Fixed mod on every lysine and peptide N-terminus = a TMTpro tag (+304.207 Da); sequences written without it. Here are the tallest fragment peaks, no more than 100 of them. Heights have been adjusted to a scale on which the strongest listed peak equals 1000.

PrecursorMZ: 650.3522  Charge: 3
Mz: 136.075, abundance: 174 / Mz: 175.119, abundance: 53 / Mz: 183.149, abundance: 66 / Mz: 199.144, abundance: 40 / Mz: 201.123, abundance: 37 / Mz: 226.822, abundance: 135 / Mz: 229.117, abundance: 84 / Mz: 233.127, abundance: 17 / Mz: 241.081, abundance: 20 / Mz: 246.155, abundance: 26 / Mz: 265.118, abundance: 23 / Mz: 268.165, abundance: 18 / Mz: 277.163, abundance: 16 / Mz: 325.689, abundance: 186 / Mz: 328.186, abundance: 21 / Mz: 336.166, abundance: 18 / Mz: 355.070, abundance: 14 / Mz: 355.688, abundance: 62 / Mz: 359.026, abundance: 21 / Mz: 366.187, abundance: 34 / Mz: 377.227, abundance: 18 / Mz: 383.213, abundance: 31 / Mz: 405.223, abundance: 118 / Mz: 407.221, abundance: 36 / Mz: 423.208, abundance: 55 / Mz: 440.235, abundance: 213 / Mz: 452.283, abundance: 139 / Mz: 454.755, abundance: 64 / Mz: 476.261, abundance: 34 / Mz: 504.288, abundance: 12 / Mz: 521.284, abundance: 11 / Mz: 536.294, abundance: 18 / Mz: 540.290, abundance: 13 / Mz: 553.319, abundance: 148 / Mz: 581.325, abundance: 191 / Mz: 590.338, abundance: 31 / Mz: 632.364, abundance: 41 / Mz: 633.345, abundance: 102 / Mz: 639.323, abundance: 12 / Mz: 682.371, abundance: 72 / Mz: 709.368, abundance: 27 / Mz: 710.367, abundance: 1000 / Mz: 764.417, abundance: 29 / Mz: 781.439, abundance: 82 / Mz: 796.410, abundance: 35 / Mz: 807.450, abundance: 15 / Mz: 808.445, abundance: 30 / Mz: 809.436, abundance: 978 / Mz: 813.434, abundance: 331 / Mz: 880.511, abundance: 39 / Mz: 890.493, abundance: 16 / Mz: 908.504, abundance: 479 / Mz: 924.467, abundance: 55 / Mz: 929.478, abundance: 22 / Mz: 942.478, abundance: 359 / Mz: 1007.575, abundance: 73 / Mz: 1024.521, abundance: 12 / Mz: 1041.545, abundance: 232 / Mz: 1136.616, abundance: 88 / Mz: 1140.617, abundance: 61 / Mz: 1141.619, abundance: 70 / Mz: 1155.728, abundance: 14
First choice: FEEVVVEYPIGHAR (prob. 99%)
Calculated monoisotopic mass: 1948.0379 Da; Share of listed intensity explained: 89%; Cleavages seen: 13 of 13; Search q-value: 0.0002; Measured neutral mass: 1948.035 Da; Order not fixed by the main ion series: none
Peak identities:
Imm-Y: 136.075
y1: 175.119
internal VV: 199.144
internal EV-CO: 201.123
internal EV: 229.117
y2: 246.155
internal PIG: 268.165
y5++: 277.163
y6++: 325.689
internal EVV: 328.186
y3-NH3: 366.187
y3: 383.213
internal PIGH: 405.223
y7++: 407.221
y4-NH3: 423.208
y4: 440.235
b1: 452.283
internal PIGHA: 476.261
y5-NH3: 536.294
y5: 553.319
b2: 581.325
y6-NH3: 633.345
a3: 682.371
b3: 710.367
a4: 781.439
y7-NH3: 796.410
b4: 809.436
y7: 813.434
a5: 880.511
b5-H2O: 890.493
b5: 908.504
y8-H2O: 924.467
y8: 942.478
b6: 1007.575
y9-NH3: 1024.521
y9: 1041.545
b7: 1136.616
y10: 1140.617
y10 isotope: 1141.619

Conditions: Protease used: trypsin. Instrument used: Orbitrap Fusion Lumos.